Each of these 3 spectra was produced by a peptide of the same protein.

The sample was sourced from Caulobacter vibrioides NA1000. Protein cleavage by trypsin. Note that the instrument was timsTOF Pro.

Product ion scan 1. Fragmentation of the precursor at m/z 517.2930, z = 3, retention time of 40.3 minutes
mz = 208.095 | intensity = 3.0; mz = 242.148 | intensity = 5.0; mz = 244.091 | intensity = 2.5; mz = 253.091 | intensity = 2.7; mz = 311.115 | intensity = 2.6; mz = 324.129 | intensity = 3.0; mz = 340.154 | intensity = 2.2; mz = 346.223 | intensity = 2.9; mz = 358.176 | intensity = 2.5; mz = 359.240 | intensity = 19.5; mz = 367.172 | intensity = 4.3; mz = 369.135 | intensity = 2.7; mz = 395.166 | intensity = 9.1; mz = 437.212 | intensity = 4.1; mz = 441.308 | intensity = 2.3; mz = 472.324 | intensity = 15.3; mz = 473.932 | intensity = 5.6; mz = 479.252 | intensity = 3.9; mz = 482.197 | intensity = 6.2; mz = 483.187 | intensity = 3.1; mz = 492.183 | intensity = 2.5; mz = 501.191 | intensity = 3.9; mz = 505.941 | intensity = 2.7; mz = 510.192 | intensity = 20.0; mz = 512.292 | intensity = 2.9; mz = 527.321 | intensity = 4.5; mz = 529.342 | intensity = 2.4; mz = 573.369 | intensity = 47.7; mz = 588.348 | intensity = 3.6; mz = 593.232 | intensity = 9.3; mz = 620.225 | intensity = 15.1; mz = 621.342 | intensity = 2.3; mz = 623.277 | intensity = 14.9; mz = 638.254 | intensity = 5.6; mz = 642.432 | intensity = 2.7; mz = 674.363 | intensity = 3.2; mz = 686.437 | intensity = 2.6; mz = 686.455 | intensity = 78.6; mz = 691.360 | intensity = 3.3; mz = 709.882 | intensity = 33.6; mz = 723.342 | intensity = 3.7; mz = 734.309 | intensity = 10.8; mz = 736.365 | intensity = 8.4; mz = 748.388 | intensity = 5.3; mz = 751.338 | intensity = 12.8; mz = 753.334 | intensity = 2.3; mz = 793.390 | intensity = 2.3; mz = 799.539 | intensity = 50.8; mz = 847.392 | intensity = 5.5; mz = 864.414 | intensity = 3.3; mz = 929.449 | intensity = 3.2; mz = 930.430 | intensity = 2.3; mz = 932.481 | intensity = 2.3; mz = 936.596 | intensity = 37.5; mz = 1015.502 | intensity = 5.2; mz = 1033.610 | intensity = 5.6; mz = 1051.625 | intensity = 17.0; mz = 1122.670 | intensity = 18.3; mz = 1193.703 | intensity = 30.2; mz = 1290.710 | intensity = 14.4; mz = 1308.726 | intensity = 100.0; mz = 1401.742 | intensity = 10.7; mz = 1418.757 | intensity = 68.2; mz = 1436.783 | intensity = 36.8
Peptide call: LQDAADHLLTIIAR [secure]
Explained peaks: 242.148 = b2; 244.091 = int QD; 253.091 = int DH; 324.129 = int ADH; 340.154 = b3-17; 359.240 = y3; 395.166 = int AADH; 437.212 = int ADHL; 441.308 = int LLTI; 472.324 = y4; 573.369 = y5; 588.348 = y11-18^2; 686.455 = y6; 723.342 = a7; 734.309 = b7-17; 751.338 = b7; 799.539 = y7; 847.392 = b8-17; 864.414 = b8; 936.596 = y8; 1033.610 = y9-18; 1051.625 = y9; 1122.670 = y10; 1193.703 = y11; 1290.710 = y12-18; 1308.726 = y12; 1436.783 = y13

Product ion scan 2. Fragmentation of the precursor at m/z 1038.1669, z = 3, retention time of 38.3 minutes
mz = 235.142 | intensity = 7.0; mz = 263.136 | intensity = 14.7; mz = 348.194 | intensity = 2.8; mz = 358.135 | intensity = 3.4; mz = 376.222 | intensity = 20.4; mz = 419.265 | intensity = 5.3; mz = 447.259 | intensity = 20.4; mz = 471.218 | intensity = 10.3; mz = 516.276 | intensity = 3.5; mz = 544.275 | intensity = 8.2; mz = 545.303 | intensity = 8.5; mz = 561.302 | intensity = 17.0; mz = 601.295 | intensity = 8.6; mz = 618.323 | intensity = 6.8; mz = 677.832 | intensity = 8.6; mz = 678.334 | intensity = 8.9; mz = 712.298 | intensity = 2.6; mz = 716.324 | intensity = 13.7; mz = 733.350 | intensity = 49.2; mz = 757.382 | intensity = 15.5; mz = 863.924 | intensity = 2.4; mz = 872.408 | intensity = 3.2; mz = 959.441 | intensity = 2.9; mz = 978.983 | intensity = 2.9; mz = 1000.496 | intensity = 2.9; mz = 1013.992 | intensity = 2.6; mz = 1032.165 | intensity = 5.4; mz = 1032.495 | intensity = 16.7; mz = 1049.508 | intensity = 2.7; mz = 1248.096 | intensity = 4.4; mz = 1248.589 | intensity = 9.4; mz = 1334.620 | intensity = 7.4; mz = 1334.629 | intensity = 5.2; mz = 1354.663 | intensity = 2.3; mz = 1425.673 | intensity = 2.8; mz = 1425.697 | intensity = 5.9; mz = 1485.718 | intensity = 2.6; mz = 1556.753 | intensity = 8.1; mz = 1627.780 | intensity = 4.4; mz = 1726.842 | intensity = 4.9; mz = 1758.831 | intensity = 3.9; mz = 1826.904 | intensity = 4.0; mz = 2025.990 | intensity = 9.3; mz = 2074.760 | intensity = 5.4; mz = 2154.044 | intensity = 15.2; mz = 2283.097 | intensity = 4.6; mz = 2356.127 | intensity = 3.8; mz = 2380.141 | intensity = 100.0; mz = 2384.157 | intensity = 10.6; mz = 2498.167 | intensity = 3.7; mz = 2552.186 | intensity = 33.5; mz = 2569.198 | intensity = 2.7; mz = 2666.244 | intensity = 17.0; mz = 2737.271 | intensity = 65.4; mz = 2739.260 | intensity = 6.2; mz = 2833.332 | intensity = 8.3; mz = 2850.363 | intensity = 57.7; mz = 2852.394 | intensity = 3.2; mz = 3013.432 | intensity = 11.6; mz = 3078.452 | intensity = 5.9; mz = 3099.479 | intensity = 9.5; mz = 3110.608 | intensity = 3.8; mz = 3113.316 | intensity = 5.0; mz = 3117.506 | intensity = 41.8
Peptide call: VYLANGDPEGAAEVVAMAPADAKDPDLDAAR [secure]
Explained peaks: 235.142 = a2; 263.136 = b2; 348.194 = int YLA; 358.135 = int ANGD; 376.222 = b3; 419.265 = a4; 447.259 = b4; 544.275 = b5-17; 545.303 = y5; 561.302 = b5; 601.295 = b6-17; 618.323 = b6; 677.832 = y13^2; 678.334 = y13^2 isotope; 716.324 = b7-17; 733.350 = b7; 757.382 = y7; 863.924 = y17^2; 872.408 = y8; 959.441 = b9; 1000.496 = y9; 1032.165 = parent-18^3; 1032.495 = parent-17^3; 1248.096 = y25^2; 1248.589 = y25^2 isotope; 1354.663 = y13; 1425.673 = y29^2; 1425.697 = y14; 1485.718 = b15; 1556.753 = b16; 1627.780 = y16; 1726.842 = y17; 1758.831 = b18; 2025.990 = y20; 2154.044 = y22; 2283.097 = y23; 2356.127 = b24; 2380.141 = y24; 2552.186 = y26; 2666.244 = y27; 2737.271 = y28; 2833.332 = y29-17; 2850.363 = y29; 3013.432 = y30

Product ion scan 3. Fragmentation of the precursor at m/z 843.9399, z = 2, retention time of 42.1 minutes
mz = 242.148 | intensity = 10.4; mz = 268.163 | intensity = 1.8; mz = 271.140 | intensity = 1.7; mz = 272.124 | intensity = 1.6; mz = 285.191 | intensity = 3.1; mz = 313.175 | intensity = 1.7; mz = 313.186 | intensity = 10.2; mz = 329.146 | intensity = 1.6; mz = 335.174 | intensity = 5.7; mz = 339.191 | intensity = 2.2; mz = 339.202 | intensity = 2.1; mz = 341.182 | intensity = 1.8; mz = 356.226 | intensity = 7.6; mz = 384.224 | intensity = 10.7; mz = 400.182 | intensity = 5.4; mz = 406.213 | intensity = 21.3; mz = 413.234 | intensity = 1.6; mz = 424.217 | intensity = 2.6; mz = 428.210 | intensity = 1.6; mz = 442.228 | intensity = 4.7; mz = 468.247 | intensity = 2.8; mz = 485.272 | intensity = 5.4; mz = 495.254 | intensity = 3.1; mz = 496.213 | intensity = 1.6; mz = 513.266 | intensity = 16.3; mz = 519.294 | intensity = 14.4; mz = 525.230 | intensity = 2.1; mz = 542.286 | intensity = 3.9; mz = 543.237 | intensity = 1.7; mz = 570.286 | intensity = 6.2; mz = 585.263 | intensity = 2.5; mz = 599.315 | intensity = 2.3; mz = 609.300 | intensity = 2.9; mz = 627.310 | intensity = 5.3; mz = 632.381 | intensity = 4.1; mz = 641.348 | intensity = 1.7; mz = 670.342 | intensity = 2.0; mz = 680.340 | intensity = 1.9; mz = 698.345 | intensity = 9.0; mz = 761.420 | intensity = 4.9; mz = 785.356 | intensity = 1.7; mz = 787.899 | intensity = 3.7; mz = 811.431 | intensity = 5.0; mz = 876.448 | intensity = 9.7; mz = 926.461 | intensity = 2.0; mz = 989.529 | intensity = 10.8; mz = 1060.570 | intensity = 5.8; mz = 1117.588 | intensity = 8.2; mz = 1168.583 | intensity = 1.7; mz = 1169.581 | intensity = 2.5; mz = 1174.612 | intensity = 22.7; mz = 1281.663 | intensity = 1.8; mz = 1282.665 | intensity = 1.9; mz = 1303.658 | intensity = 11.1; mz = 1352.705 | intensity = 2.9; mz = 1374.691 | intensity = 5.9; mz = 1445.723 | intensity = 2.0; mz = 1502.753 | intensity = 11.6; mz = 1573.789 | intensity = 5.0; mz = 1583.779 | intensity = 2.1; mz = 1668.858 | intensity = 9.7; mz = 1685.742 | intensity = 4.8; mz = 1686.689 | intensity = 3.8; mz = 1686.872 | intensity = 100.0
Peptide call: LAGAAEGGALDEIIAMGK [secure]
Explained peaks: 242.148 = b3; 271.140 = int AGAA; 272.124 = int AAE; 285.191 = a4; 313.186 = b4; 329.146 = int GAAE; 335.174 = y3; 356.226 = a5; 384.224 = b5; 406.213 = y4; 485.272 = a6; 495.254 = b6-18; 513.266 = b6; 519.294 = y5; 570.286 = b7; 599.315 = a8; 609.300 = b8-18; 627.310 = b8; 632.381 = y6; 680.340 = b9-18; 698.345 = b9; 761.420 = y7; 811.431 = b10; 876.448 = y8; 926.461 = b11; 989.529 = y9; 1060.570 = y10; 1117.588 = y11; 1168.583 = b13; 1169.581 = b13 isotope; 1174.612 = y12; 1281.663 = b14; 1282.665 = b14 isotope; 1303.658 = y13; 1352.705 = b15; 1374.691 = y14; 1445.723 = y15; 1502.753 = y16; 1573.789 = y17; 1686.872 = parent

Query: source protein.
Thioredoxin (CCNA_00109, A0A0H3C5Z7).

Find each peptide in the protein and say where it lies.
LAGAAEGGALDEIIAMGK (121-138), VYLANGDPEGAAEVVAMAPADAKDPDLDAAR (173-203), LQDAADHLLTIIAR (246-259).

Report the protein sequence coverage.
Coverage by residue: 63 of 299 (21%).